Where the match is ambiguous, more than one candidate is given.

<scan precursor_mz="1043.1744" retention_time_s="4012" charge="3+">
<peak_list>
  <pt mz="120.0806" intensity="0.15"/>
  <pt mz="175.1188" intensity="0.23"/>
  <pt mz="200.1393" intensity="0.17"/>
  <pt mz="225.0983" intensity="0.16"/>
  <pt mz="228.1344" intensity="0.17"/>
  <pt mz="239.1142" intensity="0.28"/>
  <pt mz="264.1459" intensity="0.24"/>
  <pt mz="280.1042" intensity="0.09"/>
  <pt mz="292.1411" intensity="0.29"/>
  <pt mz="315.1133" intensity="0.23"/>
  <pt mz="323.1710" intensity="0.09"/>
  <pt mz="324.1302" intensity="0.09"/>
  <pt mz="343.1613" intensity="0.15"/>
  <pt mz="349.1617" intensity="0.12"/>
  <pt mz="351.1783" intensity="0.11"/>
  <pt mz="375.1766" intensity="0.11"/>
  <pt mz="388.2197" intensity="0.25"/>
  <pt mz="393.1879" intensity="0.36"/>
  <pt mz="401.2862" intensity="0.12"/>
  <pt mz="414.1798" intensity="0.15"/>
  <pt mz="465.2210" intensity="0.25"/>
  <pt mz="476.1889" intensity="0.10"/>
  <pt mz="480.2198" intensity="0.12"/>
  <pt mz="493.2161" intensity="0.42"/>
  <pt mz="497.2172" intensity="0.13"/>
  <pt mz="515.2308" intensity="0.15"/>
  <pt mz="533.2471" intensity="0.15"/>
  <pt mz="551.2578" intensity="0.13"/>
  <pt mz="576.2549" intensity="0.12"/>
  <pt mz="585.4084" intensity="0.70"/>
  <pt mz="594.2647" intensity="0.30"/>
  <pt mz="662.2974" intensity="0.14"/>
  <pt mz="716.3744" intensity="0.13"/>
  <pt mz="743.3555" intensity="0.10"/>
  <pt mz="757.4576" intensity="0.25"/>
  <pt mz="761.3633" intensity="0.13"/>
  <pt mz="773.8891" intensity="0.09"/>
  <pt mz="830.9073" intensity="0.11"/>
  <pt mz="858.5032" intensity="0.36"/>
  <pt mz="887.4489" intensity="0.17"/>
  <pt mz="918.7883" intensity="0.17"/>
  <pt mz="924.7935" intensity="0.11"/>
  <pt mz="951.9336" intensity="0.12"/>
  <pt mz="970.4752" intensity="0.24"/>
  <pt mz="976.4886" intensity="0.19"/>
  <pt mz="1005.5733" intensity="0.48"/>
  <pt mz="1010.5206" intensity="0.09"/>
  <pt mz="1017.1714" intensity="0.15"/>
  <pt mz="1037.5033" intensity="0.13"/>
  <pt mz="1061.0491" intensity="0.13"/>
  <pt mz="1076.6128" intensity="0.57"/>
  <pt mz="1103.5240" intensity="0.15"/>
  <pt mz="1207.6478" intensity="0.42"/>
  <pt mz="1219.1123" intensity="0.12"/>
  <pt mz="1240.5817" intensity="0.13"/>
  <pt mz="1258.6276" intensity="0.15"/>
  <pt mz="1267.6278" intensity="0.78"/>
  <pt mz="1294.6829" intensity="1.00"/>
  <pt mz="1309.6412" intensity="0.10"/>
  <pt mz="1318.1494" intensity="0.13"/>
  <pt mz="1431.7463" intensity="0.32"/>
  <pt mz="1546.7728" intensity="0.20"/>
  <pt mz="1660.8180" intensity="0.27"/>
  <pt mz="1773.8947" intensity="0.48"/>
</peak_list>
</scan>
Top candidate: (carb)-ASPGHTPGC(cam)VTFVLNDHSMAFTGDALLIR [confident, 99%]
Mods: carbamylation on the N-terminus and carbamidomethylation on C9
Theoretical neutral mass: 3126.5015 Da
Precursor error: -0.0 ppm
Share of listed intensity explained: 79%
Bonds covered: 18 of 28
Source protein: Persulfide dioxygenase ETHE1, mitochondrial (ETHE1, O95571)
Location: 131-159
Protein's organism: Homo sapiens
Observed mass: 3126.501 Da
Order taken from the database: A1-H5, G8-V10, F12-V13, G23-D24, A25-L26
Labelled peaks: y12+ 1294.68; y23++ 1267.63; y5+ 585.41; y10+ 1076.61; y9+ 1005.57; y16+ 1773.89; b5+ 493.22; y11+ 1207.65; y8+ 858.50; int. PGHT 393.19; y13+ 1431.75; b6+ 594.26; int. PGH 292.14; int. HT 239.11; y15+ 1660.82; y7+ 757.46; a5+ 465.22; y1+ 175.12; int. PGC(cam) 315.11; y14+ 1546.77; int. LN 228.13; y16++ 887.45; int. LN-CO 200.14; int. HS 225.10; F immonium 120.08; int. LND 343.16; int. PGC(cam)V 414.18; y23-H2O++ 1258.63; int. PGC(cam)VT 515.23; int. PGC(cam)VTF 662.30; parent-NH3+++ 1037.50; y13++ 716.37; y19++ 1061.05; y24++ 1318.15; y22++ 1219.11; b18-H2O++ 951.93; int. LNDH 480.22; y3+ 401.29; b6-H2O+ 576.25; y15++ 830.91; y24-NH3++ 1309.64; y14++ 773.89; y18++ 1010.52

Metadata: The sample under study is from Homo sapiens. Digestion of the proteins employed trypsin. Peptide fragmentation: HCD.